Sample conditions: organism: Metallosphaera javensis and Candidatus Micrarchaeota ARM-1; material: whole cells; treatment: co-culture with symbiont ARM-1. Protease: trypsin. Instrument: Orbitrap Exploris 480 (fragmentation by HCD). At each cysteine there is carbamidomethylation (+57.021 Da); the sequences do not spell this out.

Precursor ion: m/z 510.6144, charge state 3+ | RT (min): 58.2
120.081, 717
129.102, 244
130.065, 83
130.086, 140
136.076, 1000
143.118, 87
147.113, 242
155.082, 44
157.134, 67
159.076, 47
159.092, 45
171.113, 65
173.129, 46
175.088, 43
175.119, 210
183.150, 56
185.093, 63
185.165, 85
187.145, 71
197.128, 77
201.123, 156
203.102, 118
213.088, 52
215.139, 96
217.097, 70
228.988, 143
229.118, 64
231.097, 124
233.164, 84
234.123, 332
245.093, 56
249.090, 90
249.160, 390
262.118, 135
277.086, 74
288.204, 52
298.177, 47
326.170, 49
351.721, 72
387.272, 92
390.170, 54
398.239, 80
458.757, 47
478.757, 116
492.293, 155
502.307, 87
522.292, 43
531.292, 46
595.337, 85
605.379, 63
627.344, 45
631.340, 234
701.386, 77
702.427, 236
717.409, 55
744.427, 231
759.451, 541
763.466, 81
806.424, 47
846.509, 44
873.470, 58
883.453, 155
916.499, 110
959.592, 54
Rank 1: YITELM[+15.9949]LKDFIK [90%]
Mass error: +0.2 ppm
Intensity explained: 37%
Bond coverage: 4 of 11
Observed mass: 1528.821 Da
Residues the ladder does not order: Y1-I2, T3-M6, L7-K8, D9-I11
Fragment matches: 120.08 immonium F; 129.10 y(1)-H2O+; 130.09 y(1)-NH3+; 136.08 immonium Y; 147.11 y(1)+; 249.16 a(2)+; 390.17 internal ELM[+15.9949]; 502.31 internal LM[+15.9949]LK; 522.29 y(4)+; 627.34 y(10)++; 763.47 y(6)+; 846.51 y(7)-CH4SO+; 959.59 y(8)-CH4SO+